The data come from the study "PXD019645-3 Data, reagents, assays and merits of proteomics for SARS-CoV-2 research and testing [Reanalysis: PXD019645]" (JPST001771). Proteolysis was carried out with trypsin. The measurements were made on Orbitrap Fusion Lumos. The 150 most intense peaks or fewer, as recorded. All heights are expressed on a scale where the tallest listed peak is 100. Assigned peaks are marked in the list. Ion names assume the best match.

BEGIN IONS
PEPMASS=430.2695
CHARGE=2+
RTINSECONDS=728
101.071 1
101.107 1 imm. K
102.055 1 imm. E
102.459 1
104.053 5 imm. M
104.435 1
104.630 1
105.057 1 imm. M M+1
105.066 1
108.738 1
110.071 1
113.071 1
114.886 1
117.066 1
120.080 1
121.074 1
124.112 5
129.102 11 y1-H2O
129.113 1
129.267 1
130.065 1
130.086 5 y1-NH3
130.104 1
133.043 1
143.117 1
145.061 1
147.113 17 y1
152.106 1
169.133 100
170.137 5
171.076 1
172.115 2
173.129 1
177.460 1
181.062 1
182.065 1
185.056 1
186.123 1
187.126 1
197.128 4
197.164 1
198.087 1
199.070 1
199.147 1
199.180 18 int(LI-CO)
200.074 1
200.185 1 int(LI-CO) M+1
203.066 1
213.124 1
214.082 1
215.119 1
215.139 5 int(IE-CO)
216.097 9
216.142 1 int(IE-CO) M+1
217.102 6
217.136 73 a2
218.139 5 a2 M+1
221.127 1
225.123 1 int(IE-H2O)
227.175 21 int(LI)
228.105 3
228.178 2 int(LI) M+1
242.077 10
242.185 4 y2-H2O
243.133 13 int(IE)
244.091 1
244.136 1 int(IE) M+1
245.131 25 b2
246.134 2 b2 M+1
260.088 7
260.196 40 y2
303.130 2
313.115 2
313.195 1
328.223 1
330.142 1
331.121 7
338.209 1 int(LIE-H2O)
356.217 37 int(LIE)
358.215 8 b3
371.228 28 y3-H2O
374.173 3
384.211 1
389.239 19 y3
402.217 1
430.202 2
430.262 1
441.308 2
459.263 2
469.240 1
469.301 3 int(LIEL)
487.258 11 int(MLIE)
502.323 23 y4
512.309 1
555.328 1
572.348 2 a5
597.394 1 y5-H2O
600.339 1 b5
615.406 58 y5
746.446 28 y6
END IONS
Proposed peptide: LMLIELK - 95%
Mods: none; Calculated monoisotopic mass: 858.5249 Da; Error: -0.5 ppm; Observed mass: 858.524 Da